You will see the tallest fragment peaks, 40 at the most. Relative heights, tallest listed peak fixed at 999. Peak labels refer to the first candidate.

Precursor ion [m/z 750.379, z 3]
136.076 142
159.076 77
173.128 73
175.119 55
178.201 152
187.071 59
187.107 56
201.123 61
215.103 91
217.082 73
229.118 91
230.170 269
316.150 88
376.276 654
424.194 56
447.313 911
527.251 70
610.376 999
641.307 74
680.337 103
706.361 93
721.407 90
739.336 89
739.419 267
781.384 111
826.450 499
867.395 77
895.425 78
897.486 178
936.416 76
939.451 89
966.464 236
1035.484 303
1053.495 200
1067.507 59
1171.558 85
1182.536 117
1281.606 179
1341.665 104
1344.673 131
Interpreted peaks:
y1 +K[+229.1629]	376.28
y2 +A	447.31
y3 +Y	610.38
y4 +E	739.42
y5 +S	826.45
y6 +A	897.49
b2 +VD	215.10
b6	680.34
b7 +T	781.38
b8 +N	895.43
b9 +A	966.46
b10 +S	1053.50
b10++	527.25
b12 +LD	1281.61
b12++	641.31
y4-H2O	721.41
b10-H2O	1035.48
a2	187.11
int AS	159.08
int SL-CO	173.13
int DA	187.07
int SL	201.12
int SE	217.08
int LD	229.12
int SLD	316.15
int HTNA	424.19
imm Y	136.08
whole tag	230.17
Proposed sequence: VDQSLHTNASLDAASEYAK[+229.1629], 99%
Chemical formula: C93[13C]4H154N25[15N]O35
Monoisotopic mass: 2248.1174 Da
Matched intensity: 84%
Cleavages seen: 13 of 18
Taxon: Mus musculus
Precursor neutral mass: 2248.115 Da
Residues the ladder does not order: V1-D2, Q3-H6, L11-D12

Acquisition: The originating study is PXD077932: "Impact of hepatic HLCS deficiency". This sample is of Mus musculus origin. Recorded for this sample: run type: fraction series; material: liver; genotype: Hlcs floxed; time: 24 h fasted; tmt mix: eGFP-injected control and iCre-injected Hlcs liver knockout; fraction: 11. Proteins were subjected to digestion with trypsin. Acquisition details: instrument Orbitrap Fusion Lumos, fragmentation HCD.